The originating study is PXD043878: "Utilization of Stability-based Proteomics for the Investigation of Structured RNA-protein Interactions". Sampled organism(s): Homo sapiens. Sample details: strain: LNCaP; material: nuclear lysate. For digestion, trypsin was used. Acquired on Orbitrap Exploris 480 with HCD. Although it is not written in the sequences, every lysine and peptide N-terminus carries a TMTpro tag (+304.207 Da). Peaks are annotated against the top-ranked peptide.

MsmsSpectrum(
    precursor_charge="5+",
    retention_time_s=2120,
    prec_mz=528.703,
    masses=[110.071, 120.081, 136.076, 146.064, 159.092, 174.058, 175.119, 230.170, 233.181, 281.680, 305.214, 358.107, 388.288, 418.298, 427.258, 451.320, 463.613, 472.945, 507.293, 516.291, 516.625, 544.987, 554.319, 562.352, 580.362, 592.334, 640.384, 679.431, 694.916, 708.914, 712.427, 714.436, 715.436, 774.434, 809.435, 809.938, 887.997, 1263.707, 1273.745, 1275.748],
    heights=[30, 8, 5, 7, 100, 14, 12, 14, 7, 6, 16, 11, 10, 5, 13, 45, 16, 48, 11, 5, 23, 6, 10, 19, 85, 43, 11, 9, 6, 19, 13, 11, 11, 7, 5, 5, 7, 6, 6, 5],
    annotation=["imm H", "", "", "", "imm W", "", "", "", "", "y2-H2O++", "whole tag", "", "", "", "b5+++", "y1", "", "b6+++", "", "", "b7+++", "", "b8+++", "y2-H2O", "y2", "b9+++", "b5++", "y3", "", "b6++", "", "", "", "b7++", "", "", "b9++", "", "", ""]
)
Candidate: RKEQEHMINWVEK
ID confidence: confident
Mods: only the fixed ones
Elemental formula: C99[13C]21H194N26[15N]6O31S
Bond coverage: 8 of 12
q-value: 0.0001
Species: Homo sapiens
Neutral mass: 2638.479 Da
Residues the ladder does not order: R1-E5